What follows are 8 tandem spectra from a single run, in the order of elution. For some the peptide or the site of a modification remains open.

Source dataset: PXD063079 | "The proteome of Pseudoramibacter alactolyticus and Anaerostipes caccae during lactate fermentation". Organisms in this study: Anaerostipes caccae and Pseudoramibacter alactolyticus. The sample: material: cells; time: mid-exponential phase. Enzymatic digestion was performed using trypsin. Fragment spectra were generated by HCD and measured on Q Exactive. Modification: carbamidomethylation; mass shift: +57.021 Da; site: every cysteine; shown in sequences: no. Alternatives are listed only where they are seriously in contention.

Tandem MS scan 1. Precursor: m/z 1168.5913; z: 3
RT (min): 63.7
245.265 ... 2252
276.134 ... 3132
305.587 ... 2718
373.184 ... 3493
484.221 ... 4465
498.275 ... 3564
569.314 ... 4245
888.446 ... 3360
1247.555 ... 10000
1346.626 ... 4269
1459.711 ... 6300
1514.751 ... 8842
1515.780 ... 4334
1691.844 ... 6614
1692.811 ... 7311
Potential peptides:
1. KAGVAPEEIVAITCDATTNTLVYLDENDHSVR at M+2	55%
Ions assigned:
245.265 ... 2252 none
276.134 ... 3132 none
305.587 ... 2718 none
373.184 ... 3493 none
484.221 ... 4465 none
498.275 ... 3564 y4
569.314 ... 4245 none
888.446 ... 3360 none
1247.555 ... 10000 y10
1346.626 ... 4269 y11
1459.711 ... 6300 y12
1514.751 ... 8842 none
1515.780 ... 4334 none
1691.844 ... 6614 none
1692.811 ... 7311 none

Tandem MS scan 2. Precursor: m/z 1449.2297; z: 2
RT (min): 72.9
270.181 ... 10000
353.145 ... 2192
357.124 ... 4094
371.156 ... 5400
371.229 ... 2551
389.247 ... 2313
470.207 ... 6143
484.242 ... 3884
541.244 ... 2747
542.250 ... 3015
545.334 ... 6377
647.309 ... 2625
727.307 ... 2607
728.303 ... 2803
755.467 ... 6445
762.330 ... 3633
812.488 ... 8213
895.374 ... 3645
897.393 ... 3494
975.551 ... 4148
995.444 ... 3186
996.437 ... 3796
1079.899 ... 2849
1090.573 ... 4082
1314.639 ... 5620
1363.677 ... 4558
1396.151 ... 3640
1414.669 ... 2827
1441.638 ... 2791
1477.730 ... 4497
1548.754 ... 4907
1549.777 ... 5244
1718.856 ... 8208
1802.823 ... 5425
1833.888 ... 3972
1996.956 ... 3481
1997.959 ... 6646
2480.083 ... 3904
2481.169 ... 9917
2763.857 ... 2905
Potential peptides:
1. GIVFPGSEIYDGLANSWDYGPIGVEIK at M+1	99%
Matched intensity: 50%
Ions assigned:
270.181 ... 10000 b3
353.145 ... 2192 none
357.124 ... 4094 none
371.156 ... 5400 int(PGSE)
371.229 ... 2551 y3-H2O
389.247 ... 2313 y3
470.207 ... 6143 none
484.242 ... 3884 int(PGSEI)
541.244 ... 2747 none
542.250 ... 3015 none
545.334 ... 6377 y5
647.309 ... 2625 none
727.307 ... 2607 none
728.303 ... 2803 none
755.467 ... 6445 y7
762.330 ... 3633 none
812.488 ... 8213 y8
895.374 ... 3645 none
897.393 ... 3494 none
975.551 ... 4148 y9
995.444 ... 3186 none
996.437 ... 3796 none
1079.899 ... 2849 none
1090.573 ... 4082 y10
1314.639 ... 5620 none
1363.677 ... 4558 y12
1396.151 ... 3640 none
1414.669 ... 2827 none
1441.638 ... 2791 none
1477.730 ... 4497 y13
1548.754 ... 4907 y14
1549.777 ... 5244 none
1718.856 ... 8208 y16
1802.823 ... 5425 none
1833.888 ... 3972 y17
1996.956 ... 3481 y18
1997.959 ... 6646 y18 isotope
2480.083 ... 3904 none
2481.169 ... 9917 none
2763.857 ... 2905 none

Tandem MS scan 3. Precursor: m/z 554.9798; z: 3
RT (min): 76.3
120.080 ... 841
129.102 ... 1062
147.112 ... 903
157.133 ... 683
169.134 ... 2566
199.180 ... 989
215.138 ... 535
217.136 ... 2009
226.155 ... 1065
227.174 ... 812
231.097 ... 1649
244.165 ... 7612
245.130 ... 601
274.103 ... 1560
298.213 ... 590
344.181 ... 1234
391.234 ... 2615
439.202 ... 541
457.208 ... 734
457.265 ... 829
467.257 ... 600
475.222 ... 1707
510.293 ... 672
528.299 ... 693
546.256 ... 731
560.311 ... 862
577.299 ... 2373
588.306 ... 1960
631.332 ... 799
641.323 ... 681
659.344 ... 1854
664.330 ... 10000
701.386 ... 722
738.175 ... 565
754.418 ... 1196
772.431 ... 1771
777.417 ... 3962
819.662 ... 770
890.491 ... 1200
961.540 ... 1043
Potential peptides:
1. LMTEIIALISGEFPK at M+1	99%
Matched intensity: 82%
Ions assigned:
120.080 ... 841 Imm-F
129.102 ... 1062 y1-H2O
147.112 ... 903 y1
157.133 ... 683 none
169.134 ... 2566 none
199.180 ... 989 int(II-CO)
215.138 ... 535 none
217.136 ... 2009 a2
226.155 ... 1065 y2-H2O
227.174 ... 812 int(II)
231.097 ... 1649 int(TE)
244.165 ... 7612 y2
245.130 ... 601 b2
274.103 ... 1560 int(SGE)
298.213 ... 590 int(IIA)
344.181 ... 1234 int(TEI)
391.234 ... 2615 y3
439.202 ... 541 none
457.208 ... 734 b4-H2O
457.265 ... 829 int(TEII)
467.257 ... 600 none
475.222 ... 1707 b4
510.293 ... 672 none
528.299 ... 693 none
546.256 ... 731 none
560.311 ... 862 a5
577.299 ... 2373 y5
588.306 ... 1960 b5
631.332 ... 799 none
641.323 ... 681 none
659.344 ... 1854 none
664.330 ... 10000 y6
701.386 ... 722 b6
738.175 ... 565 none
754.418 ... 1196 b7-H2O
772.431 ... 1771 b7
777.417 ... 3962 y7
819.662 ... 770 none
890.491 ... 1200 y8
961.540 ... 1043 y9

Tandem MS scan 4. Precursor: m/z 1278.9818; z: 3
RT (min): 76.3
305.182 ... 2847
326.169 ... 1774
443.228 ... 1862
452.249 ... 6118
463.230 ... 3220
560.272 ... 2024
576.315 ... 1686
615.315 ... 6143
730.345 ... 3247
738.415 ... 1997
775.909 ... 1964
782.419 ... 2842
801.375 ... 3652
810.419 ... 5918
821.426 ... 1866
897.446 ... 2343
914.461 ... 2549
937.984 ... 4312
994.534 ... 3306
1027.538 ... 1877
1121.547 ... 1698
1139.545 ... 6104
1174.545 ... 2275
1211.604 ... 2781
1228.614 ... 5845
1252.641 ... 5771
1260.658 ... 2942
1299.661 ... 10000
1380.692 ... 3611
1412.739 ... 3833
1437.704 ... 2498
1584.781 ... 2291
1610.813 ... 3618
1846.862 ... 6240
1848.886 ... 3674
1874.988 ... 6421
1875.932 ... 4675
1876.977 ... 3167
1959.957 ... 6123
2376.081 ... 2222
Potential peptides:
1. VLTMDLHSNQIQGFFDIPLDHLAGGSIIADYFASK at M+1	99%
Matched intensity: 79%
Ions assigned:
305.182 ... 2847 y3
326.169 ... 1774 int(DIP)
443.228 ... 1862 none
452.249 ... 6118 y4
463.230 ... 3220 int(PLDH)
560.272 ... 2024 b5
576.315 ... 1686 int(PLDHL)
615.315 ... 6143 y5
730.345 ... 3247 y6
738.415 ... 1997 none
775.909 ... 1964 none
782.419 ... 2842 a7
801.375 ... 3652 y7
810.419 ... 5918 b7
821.426 ... 1866 none
897.446 ... 2343 b8
914.461 ... 2549 y8
937.984 ... 4312 y18++
994.534 ... 3306 y19++
1027.538 ... 1877 y9
1121.547 ... 1698 b10-H2O
1139.545 ... 6104 b10
1174.545 ... 2275 none
1211.604 ... 2781 b21++
1228.614 ... 5845 y12
1252.641 ... 5771 b11
1260.658 ... 2942 none
1299.661 ... 10000 y13
1380.692 ... 3611 b12
1412.739 ... 3833 y14
1437.704 ... 2498 b13
1584.781 ... 2291 b14
1610.813 ... 3618 none
1846.862 ... 6240 b16
1848.886 ... 3674 none
1874.988 ... 6421 y18
1875.932 ... 4675 none
1876.977 ... 3167 none
1959.957 ... 6123 b17
2376.081 ... 2222 none

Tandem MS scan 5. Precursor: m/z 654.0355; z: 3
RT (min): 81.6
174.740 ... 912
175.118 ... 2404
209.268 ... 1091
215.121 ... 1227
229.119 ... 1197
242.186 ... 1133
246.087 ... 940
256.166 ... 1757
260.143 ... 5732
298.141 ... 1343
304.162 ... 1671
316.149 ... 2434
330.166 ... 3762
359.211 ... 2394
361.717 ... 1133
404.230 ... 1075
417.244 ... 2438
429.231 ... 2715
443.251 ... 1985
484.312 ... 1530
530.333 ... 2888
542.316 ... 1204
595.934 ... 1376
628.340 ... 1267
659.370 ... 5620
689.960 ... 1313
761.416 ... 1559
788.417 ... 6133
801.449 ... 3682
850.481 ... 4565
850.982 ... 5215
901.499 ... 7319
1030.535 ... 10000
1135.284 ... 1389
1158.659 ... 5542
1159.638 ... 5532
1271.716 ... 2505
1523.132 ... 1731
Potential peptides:
1. MKVTDLLKELEELIER at M+1	99%
Matched intensity: 78%
Ions assigned:
174.740 ... 912 none
175.118 ... 2404 y1
209.268 ... 1091 none
215.121 ... 1227 none
229.119 ... 1197 int(DL)
242.186 ... 1133 int(LK)
246.087 ... 940 none
256.166 ... 1757 none
260.143 ... 5732 b2
298.141 ... 1343 int(VTD-H2O)
304.162 ... 1671 y2
316.149 ... 2434 int(VTD)
330.166 ... 3762 int(TDL)
359.211 ... 2394 b3
361.717 ... 1133 none
404.230 ... 1075 none
417.244 ... 2438 y3
429.231 ... 2715 int(VTDL)
443.251 ... 1985 int(TDLL)
484.312 ... 1530 int(LLKE)
530.333 ... 2888 y4
542.316 ... 1204 none
595.934 ... 1376 none
628.340 ... 1267 none
659.370 ... 5620 y5
689.960 ... 1313 none
761.416 ... 1559 none
788.417 ... 6133 y6
801.449 ... 3682 b7
850.481 ... 4565 y14++
850.982 ... 5215 y14++ isotope
901.499 ... 7319 y7
1030.535 ... 10000 y8
1135.284 ... 1389 none
1158.659 ... 5542 y9
1159.638 ... 5532 none
1271.716 ... 2505 y10
1523.132 ... 1731 none

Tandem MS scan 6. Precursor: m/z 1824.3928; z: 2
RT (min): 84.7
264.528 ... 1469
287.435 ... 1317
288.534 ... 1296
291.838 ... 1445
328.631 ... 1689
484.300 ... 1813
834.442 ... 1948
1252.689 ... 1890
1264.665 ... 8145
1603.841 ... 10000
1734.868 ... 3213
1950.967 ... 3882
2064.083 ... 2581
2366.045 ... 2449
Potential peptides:
1. GSTIVPLYDDM[Oxidation]FDILSEMPELPAYVGFITGPSR at M+1	55%
2. GSTIVP[Oxidation]LYDDMFDILSEMPELPAYVGFITGPSR at M+1	5%
Too few site-determining ions to place the modification firmly.
Ions assigned (first sequence):
264.528 ... 1469 none
287.435 ... 1317 none
288.534 ... 1296 none
291.838 ... 1445 none
328.631 ... 1689 none
484.300 ... 1813 none
834.442 ... 1948 y8
1252.689 ... 1890 none
1264.665 ... 8145 y12
1603.841 ... 10000 y15
1734.868 ... 3213 y16
1950.967 ... 3882 y18
2064.083 ... 2581 y19
2366.045 ... 2449 none

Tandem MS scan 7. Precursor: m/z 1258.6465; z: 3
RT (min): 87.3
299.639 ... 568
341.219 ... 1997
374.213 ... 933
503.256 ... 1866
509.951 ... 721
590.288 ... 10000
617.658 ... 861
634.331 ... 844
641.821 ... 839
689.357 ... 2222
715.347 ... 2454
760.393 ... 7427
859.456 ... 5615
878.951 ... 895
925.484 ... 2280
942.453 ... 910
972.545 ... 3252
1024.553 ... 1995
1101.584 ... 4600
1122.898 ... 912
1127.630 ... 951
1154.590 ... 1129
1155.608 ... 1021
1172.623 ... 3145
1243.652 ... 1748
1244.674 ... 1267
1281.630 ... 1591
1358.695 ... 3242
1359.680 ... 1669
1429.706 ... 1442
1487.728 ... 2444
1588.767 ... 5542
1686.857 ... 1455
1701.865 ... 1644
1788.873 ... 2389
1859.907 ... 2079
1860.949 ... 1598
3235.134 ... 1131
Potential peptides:
1. VQIVDCPIVEGAFTGVVQASLTEDAAEIVAVSEQAR at M+2	98%
Matched intensity: 80%
Ions assigned:
299.639 ... 568 none
341.219 ... 1997 b3
374.213 ... 933 y3
503.256 ... 1866 y4
509.951 ... 721 none
590.288 ... 10000 y5
617.658 ... 861 none
634.331 ... 844 none
641.821 ... 839 none
689.357 ... 2222 y6
715.347 ... 2454 b6
760.393 ... 7427 y7
859.456 ... 5615 y8
878.951 ... 895 none
925.484 ... 2280 b8
942.453 ... 910 none
972.545 ... 3252 y9
1024.553 ... 1995 b9
1101.584 ... 4600 y10
1122.898 ... 912 none
1127.630 ... 951 none
1154.590 ... 1129 none
1155.608 ... 1021 y11-NH3
1172.623 ... 3145 y11
1243.652 ... 1748 y12
1244.674 ... 1267 none
1281.630 ... 1591 b12
1358.695 ... 3242 y13
1359.680 ... 1669 none
1429.706 ... 1442 none
1487.728 ... 2444 y14
1588.767 ... 5542 y15
1686.857 ... 1455 none
1701.865 ... 1644 y16
1788.873 ... 2389 y17
1859.907 ... 2079 y18
1860.949 ... 1598 none
3235.134 ... 1131 none

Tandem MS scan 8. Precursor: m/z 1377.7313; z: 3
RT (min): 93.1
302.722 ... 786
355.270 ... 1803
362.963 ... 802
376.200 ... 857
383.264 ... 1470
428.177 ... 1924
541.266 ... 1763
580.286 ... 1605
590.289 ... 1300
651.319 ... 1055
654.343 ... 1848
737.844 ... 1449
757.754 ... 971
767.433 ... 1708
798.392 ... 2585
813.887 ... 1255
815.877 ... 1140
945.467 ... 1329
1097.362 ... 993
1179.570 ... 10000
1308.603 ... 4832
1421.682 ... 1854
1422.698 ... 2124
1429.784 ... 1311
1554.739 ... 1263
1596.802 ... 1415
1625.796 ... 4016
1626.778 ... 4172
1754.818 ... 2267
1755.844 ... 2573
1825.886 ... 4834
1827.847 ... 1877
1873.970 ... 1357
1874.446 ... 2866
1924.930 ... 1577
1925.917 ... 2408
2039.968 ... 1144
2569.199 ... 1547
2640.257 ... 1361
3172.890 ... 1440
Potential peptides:
1. IGVLPSGADLIIDKVAAETDLLVAEGFIEPHFFAGFSGGR at M+2	90%
Matched intensity: 56%
Ions assigned:
302.722 ... 786 none
355.270 ... 1803 a4
362.963 ... 802 none
376.200 ... 857 y4
383.264 ... 1470 b4
428.177 ... 1924 int(PSGAD)
541.266 ... 1763 int(PSGADL)
580.286 ... 1605 y6
590.289 ... 1300 y11++
651.319 ... 1055 y7
654.343 ... 1848 none
737.844 ... 1449 none
757.754 ... 971 none
767.433 ... 1708 none
798.392 ... 2585 y8
813.887 ... 1255 none
815.877 ... 1140 none
945.467 ... 1329 y9
1097.362 ... 993 none
1179.570 ... 10000 y11
1308.603 ... 4832 y12
1421.682 ... 1854 y13
1422.698 ... 2124 none
1429.784 ... 1311 none
1554.739 ... 1263 none
1596.802 ... 1415 none
1625.796 ... 4016 y15
1626.778 ... 4172 none
1754.818 ... 2267 y16
1755.844 ... 2573 none
1825.886 ... 4834 y17
1827.847 ... 1877 none
1873.970 ... 1357 y36++
1874.446 ... 2866 none
1924.930 ... 1577 y18
1925.917 ... 2408 none
2039.968 ... 1144 none
2569.199 ... 1547 none
2640.257 ... 1361 none
3172.890 ... 1440 none